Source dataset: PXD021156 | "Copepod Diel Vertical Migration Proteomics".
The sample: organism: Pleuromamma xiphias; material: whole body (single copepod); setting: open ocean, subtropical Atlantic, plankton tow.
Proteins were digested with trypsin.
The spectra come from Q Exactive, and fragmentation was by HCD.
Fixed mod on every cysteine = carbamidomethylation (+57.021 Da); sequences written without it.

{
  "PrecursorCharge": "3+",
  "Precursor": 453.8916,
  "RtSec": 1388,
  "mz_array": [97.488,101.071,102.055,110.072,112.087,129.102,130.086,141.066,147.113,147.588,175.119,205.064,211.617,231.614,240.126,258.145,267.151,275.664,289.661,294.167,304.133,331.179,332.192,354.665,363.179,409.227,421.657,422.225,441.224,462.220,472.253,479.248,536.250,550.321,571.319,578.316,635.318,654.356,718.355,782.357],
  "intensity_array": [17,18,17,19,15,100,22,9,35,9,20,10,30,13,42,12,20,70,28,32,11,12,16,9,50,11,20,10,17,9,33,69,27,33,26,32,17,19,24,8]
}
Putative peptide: RHQGVM(ox)VGM(ox)GQK [secure]
PTMs: oxidation on M6 and oxidation on M9
Formula: C54H94N20O17S2
Error: -1.3 ppm
Bond coverage: 9 of 11
Neutral mass: 1358.653 Da
Stretches of unproven order: R1-H2, G10-Q11
Annotated peaks:
- 101.071: imm(Q)
- 110.072: imm(H)
- 112.087: imm(R-NH3)
- 129.102: y1-H2O
- 130.086: y1-NH3
- 147.113: y1
- 147.588: b2++
- 205.064: int GM(ox)
- 211.617: b3++
- 231.614: b4-NH3++
- 240.126: b4++
- 258.145: y2-NH3
- 289.661: b5++
- 294.167: b2
- 304.133: int GVM(ox)
- 332.192: y3
- 354.665: b6-NH3++
- 363.179: b6++
- 422.225: b3
- 441.224: b8++
- 462.220: b4-NH3
- 472.253: y5-CH4SO
- 479.248: b4
- 536.250: y5
- 550.321: a5
- 571.319: y6-CH4SO
- 578.316: b5
- 635.318: y6
- 718.355: y7-CH4SO
- 782.357: y7